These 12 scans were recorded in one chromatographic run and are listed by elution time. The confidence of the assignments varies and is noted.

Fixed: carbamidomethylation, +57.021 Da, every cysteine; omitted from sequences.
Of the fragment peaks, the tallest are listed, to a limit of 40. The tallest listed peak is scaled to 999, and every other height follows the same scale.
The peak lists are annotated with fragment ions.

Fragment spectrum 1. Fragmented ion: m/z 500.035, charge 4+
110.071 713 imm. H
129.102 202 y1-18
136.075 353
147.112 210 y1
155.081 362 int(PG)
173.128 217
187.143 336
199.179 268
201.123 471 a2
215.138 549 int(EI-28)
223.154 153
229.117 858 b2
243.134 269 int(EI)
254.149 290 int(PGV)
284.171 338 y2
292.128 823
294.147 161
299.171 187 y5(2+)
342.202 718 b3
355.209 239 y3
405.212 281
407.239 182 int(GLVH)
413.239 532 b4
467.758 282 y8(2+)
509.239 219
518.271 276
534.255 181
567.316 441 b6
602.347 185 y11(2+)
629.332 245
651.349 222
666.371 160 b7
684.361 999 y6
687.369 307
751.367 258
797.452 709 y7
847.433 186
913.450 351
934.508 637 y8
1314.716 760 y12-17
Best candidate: VEIAPGVQGLVHISEIAHK [99%]
Mods: none
Elemental formula: C90H149N25O26
Backbone bonds with an ion: 13 of 18
Species: Staphylococcus aureus
Observed mass: 1996.111 Da
Termini: one end was not made by the enzyme
Order not shown by the fragments: V1-E2, P5-G6, G9-V11, E15-I16

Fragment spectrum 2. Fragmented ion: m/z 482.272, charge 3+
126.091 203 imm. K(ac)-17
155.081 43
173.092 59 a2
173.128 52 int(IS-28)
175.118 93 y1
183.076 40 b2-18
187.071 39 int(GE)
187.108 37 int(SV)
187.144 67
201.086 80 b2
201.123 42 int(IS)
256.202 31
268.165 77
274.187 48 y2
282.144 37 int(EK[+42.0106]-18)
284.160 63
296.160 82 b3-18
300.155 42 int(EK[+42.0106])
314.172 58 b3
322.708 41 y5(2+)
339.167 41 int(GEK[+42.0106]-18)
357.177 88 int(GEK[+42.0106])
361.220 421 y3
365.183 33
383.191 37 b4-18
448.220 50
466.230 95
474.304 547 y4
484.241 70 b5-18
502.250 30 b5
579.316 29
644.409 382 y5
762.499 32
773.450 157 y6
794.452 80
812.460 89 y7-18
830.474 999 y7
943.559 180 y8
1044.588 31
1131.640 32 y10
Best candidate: EAISTIGEK[+42.0106]LSVR [90%]
Mods: acetylation on K9
Elemental formula: C62H109N17O22
Backbone bonds with an ion: 10 of 12
Species: Staphylococcus aureus
Observed mass: 1443.794 Da
Order not shown by the fragments: E1-A2, S4-T5

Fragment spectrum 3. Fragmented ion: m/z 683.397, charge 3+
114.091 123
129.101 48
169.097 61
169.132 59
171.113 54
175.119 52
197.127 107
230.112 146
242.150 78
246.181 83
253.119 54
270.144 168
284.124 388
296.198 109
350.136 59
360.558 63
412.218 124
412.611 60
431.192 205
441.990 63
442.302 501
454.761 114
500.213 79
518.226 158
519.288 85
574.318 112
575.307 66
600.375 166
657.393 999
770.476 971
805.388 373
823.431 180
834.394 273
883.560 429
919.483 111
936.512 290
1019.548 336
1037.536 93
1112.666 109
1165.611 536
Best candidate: unassigned
Observed mass: 2047.169 Da

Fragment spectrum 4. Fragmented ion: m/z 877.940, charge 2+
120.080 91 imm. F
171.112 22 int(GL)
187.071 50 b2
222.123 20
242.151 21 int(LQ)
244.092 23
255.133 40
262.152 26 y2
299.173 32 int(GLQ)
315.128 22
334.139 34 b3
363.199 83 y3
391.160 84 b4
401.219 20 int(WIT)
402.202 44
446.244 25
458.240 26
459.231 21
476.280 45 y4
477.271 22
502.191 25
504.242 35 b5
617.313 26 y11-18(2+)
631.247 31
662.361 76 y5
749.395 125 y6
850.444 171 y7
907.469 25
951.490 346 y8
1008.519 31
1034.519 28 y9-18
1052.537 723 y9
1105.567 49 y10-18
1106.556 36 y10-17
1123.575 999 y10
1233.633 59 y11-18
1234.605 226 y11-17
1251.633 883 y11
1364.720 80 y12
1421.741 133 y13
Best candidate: GEFGLQATTTSWITSR [99%]
Mods: none
Elemental formula: C77H119N21O26
Backbone bonds with an ion: 13 of 15
Species: Staphylococcus aureus
Observed mass: 1753.865 Da
Termini: one end was not made by the enzyme
Order not shown by the fragments: G1-E2, S15-R16

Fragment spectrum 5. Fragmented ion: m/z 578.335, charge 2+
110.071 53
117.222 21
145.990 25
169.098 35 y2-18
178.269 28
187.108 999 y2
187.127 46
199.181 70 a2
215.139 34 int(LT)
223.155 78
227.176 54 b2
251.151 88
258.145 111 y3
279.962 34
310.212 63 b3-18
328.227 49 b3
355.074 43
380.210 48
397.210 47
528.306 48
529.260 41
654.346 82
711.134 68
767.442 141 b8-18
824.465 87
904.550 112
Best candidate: ILTIEASGIAPA [75%]
Observed mass: 1154.655 Da

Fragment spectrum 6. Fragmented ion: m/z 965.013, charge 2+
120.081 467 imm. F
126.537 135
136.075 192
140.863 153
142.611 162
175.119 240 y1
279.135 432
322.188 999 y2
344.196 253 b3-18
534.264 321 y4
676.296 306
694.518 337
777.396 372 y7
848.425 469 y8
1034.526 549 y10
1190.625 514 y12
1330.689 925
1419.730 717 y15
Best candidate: ITFFTGAGVSVASGVPDFR isolated at M+1 [90%]
Mods: none
Elemental formula: C89H134N22O26
Backbone bonds with an ion: 8 of 18
Species: Staphylococcus aureus
Observed mass: 1928.011 Da (M+1 peak)
Order not shown by the fragments: I1-F4, T5-A7, G8-V9, S10-V11, S13-V15, P16-D17

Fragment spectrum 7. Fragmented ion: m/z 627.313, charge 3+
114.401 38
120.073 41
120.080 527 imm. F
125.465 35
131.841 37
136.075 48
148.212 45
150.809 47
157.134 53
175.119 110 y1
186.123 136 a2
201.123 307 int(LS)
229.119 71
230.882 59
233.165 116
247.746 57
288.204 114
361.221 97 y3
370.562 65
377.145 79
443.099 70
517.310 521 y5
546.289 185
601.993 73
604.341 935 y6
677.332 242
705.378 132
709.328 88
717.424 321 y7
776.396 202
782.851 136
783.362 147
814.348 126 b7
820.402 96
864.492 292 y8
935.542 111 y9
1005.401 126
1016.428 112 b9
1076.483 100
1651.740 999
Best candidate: NVQLEDDMAFLSGVVSR [99%]
Mods: none
Elemental formula: C80H130N22O28S
Backbone bonds with an ion: 8 of 16
Species: Staphylococcus aureus
Observed mass: 1878.917 Da
Termini: one end was not made by the enzyme
Order not shown by the fragments: N1-D7, G13-V14, V15-S16

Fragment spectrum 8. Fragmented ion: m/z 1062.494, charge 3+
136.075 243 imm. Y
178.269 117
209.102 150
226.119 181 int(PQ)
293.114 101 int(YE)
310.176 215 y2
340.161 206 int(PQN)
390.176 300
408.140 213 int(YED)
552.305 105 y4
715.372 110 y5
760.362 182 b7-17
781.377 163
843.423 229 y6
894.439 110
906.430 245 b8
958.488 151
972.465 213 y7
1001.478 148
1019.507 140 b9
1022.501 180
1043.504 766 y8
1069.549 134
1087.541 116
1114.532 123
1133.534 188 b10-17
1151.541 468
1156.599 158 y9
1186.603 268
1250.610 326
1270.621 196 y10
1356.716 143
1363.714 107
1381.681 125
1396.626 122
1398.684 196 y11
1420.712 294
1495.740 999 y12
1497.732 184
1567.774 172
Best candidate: QTVTSLM[+15.9949]EIMYEDMPQNLAEQYEIYK isolated at M+2 [90%]
Mods: oxidation on M7
Elemental formula: C139H215N31O48S3
Backbone bonds with an ion: 12 of 25
Species: Staphylococcus aureus
Observed mass: 3184.460 Da (M+2 peak)
Order not shown by the fragments: Q1-E8, M10-M14, E23-I24, Y25-K26

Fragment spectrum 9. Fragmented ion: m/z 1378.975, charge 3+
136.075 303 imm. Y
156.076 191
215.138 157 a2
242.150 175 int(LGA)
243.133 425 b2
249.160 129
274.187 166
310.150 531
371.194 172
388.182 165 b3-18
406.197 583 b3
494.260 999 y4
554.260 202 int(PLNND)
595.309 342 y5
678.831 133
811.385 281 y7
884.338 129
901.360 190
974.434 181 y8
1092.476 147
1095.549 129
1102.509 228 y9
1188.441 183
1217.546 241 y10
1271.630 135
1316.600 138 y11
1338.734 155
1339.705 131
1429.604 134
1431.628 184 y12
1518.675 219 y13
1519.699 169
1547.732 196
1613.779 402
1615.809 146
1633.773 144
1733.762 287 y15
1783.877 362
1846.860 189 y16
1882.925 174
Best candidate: EIYIPLNNDAM[+15.9949]EN[+0.9840]GDLGAINLLTNSDVDQYTDTPSYK isolated at M+1 [55%] or EIYIPLNN[+0.9840]DAM[+15.9949]ENGDLGAINLLTNSDVDQYTDTPSYK isolated at M+1 [10%] or EIYIPLN[+0.9840]NDAM[+15.9949]ENGDLGAINLLTNSDVDQYTDTPSYK isolated at M+1 [10%] or EIYIPLNNDAM[+15.9949]ENGDLGAIN[+0.9840]LLTNSDVDQYTDTPSYK isolated at M+1 [10%]
Species: Staphylococcus aureus
Observed mass: 4133.903 Da (M+1 peak)

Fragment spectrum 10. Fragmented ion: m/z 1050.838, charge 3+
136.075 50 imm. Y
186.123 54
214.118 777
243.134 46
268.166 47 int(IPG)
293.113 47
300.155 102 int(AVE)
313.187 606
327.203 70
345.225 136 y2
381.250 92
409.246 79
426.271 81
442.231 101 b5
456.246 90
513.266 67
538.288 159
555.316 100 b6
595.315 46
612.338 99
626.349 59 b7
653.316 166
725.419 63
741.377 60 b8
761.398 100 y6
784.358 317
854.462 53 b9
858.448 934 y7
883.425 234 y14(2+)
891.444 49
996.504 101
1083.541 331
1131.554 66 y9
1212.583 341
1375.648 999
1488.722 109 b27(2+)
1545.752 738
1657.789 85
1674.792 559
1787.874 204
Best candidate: AAVEAIADLIDSSELNEDYCIPGPFDK[+42.0106]R [40%]
Observed mass: 3149.492 Da

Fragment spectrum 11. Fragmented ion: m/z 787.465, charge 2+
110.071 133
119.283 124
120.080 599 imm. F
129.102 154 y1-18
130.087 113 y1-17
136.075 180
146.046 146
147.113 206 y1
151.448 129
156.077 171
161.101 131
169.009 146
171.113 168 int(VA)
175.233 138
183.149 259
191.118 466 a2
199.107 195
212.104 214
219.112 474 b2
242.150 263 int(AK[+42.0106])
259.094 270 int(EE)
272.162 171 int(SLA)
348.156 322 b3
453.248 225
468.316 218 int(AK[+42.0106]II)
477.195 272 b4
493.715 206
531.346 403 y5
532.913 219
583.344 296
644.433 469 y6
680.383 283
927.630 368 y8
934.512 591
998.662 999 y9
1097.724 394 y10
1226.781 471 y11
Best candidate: AFEEVAK[+42.0106]IISLALK [90%]
Mods: acetylation on K7
Elemental formula: C74H124N16O21
Backbone bonds with an ion: 8 of 13
Species: Staphylococcus aureus
Observed mass: 1572.915 Da
Order not shown by the fragments: A1-F2, K7-I8, S10-L13

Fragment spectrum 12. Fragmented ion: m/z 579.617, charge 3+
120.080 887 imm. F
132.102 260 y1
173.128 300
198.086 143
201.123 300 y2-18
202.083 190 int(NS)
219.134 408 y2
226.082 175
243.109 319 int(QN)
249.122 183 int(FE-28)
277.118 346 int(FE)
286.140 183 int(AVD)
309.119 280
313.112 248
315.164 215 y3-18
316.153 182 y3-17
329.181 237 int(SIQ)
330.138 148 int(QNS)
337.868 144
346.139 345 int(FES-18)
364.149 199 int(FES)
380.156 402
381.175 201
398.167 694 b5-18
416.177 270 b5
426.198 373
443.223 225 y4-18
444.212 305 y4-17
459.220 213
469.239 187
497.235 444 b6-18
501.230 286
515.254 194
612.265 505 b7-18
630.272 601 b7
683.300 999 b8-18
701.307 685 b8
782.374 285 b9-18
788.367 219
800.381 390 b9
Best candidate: EAGSAVDAVFESIQNSL [90%]
Mods: none
Elemental formula: C74H117N19O29
Backbone bonds with an ion: 6 of 16
Species: Staphylococcus aureus
Observed mass: 1735.829 Da
Termini: one end was not made by the enzyme
Order not shown by the fragments: E1-A5, V6-D7, F10-N15

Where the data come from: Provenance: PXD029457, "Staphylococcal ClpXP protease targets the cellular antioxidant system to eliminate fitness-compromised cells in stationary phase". Organism of origin: Staphylococcus aureus. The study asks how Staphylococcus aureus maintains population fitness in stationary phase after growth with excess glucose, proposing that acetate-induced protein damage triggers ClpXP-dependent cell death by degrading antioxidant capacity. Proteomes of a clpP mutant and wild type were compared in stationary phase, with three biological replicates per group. The digesting enzyme was trypsin. Spectrometer: Orbitrap Fusion Lumos.